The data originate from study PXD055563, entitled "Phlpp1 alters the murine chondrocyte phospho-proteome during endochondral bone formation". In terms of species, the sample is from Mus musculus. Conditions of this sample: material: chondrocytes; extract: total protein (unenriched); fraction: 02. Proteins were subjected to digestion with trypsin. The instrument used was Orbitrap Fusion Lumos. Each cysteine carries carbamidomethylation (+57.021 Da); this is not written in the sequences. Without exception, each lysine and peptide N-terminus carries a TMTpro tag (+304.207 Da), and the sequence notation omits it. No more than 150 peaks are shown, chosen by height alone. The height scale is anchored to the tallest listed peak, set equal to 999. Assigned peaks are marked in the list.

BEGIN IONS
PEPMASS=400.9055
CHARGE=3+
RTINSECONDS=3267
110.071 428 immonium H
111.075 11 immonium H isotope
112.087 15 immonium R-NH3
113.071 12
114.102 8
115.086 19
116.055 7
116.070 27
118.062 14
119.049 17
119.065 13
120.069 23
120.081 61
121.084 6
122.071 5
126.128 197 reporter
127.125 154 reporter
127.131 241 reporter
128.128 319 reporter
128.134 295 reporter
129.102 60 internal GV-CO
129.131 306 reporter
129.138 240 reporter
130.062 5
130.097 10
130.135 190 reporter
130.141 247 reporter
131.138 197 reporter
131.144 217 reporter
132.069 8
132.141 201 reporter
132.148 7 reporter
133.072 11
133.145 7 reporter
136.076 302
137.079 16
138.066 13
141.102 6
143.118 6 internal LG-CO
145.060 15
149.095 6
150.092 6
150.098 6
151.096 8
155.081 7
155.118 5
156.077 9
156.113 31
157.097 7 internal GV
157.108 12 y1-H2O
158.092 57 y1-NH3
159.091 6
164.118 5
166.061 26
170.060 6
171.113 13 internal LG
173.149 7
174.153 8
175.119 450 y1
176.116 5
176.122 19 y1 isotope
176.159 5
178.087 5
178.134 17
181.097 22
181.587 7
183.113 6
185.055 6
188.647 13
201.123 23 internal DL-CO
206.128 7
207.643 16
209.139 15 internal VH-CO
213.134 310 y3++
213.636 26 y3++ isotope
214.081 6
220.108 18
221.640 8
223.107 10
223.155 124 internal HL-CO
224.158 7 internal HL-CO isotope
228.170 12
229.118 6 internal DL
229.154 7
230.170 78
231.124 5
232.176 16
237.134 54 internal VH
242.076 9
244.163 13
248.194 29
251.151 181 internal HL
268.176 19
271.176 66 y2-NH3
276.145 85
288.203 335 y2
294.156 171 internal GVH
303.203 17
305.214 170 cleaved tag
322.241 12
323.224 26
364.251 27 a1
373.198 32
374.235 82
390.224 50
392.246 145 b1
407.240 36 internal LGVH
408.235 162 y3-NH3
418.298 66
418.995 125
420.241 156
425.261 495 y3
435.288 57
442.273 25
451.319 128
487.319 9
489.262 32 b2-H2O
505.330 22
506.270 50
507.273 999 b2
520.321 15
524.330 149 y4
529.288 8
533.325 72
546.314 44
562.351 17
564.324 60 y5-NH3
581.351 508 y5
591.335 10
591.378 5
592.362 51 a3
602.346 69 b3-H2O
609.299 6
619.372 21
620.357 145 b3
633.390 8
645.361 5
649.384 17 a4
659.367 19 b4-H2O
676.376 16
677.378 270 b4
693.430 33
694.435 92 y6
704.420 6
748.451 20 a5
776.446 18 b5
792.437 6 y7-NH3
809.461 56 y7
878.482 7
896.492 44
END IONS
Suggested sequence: SDLGVHLR (0.99)
PTMs: only the fixed ones; Chemical formula: C46[13C]7H90N14[15N]2O15; Theoretical neutral mass: 1199.6947 Da; Cleavages seen: 7 of 7; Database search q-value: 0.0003; Neutral mass: 1199.695 Da; Stretches of unproven order: none